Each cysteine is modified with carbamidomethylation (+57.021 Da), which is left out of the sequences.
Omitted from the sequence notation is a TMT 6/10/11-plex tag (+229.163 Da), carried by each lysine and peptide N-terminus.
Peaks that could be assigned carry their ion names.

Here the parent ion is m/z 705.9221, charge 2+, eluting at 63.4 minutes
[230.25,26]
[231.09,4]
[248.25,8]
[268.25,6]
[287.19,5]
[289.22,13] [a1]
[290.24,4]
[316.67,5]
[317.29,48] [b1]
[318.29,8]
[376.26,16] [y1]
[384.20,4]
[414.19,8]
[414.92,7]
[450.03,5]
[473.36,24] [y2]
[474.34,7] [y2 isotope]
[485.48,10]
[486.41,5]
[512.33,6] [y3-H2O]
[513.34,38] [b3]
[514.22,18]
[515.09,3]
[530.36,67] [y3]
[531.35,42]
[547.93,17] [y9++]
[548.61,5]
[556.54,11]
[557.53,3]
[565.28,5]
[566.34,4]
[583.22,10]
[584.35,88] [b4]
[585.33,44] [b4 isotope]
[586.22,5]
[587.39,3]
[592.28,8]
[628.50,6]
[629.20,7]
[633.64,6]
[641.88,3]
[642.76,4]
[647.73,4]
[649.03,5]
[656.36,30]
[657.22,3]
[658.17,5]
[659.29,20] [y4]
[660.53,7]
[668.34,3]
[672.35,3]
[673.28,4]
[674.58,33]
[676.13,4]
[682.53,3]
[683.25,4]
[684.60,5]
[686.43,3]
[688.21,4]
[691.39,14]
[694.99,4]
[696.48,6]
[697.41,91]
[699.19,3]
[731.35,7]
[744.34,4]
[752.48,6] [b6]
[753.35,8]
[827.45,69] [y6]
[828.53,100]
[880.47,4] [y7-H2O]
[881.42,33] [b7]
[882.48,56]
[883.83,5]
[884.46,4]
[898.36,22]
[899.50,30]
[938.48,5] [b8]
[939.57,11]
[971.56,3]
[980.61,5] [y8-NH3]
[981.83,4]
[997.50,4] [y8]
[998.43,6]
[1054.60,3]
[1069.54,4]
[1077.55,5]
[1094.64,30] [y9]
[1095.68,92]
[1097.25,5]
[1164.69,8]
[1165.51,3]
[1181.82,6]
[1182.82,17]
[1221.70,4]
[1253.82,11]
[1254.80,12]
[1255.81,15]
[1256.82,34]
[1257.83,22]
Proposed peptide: SPVAPAEGPK (confidence 0.99)
Error: +0.9 ppm
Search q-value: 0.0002
Protein: Nucleolin S homeolog (PAPYR_8034, A0ABQ8UBH7)
Protein's organism: Paratrimastix pyriformis
Observed mass: 1409.830 Da
Stretches of unproven order: P5-A6

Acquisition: Organism: Paratrimastix pyriformis. Sample details: material: cells; tmt channels: differential centrifugation subcellular fractions (LOPIT). The peptides result from digestion with trypsin. The mass spectrometer used was Orbitrap Fusion, with CID as the fragmentation method. Fragments were measured at unit resolution, so match them within 0.5 m/z.